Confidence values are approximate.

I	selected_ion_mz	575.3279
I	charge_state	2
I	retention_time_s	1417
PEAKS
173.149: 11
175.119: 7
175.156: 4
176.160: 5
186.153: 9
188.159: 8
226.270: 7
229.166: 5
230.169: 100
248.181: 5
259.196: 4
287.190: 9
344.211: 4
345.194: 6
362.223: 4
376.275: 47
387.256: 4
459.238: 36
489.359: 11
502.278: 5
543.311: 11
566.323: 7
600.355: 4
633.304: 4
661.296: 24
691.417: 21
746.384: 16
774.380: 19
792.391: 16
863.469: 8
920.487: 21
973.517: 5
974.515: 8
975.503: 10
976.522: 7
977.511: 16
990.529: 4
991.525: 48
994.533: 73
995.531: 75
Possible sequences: {"(tmt)-GGDDSLK(tmt)": "98%"}
Modifications: a TMT 6/10/11-plex tag on the N-terminus and a TMT 6/10/11-plex tag on K7
Formula: C43[13C]8H86N10[15N]2O17
Theoretical neutral mass: 1148.6443 Da
Matched intensity: 45%
Bond coverage: 5 of 6
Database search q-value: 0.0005
From protein: WD repeat-containing protein 70 (WDR70, Q9NW82)
Location: 397-403
Taxon: Homo sapiens
Precursor neutral mass: 1148.641 Da
Identified fragments: 230.169: whole tag; 376.275: y1; 459.238: b3; 661.296: b5; 691.417: y4; 774.380: b6; 746.384: a6; 489.359: y2; 287.190: b1; 863.469: y6; 566.323: prec-H2O^2; 633.304: a5; 344.211: b2; 259.196: a1

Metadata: Sample: Homo sapiens. The sample: strain: SaOS-2; material: osteosarcoma cells; tmt mix: MST4 overexpression and empty vector control, three replicates each. Enzyme: trypsin. Instrument used: Orbitrap Fusion. Fragmentation used: HCD.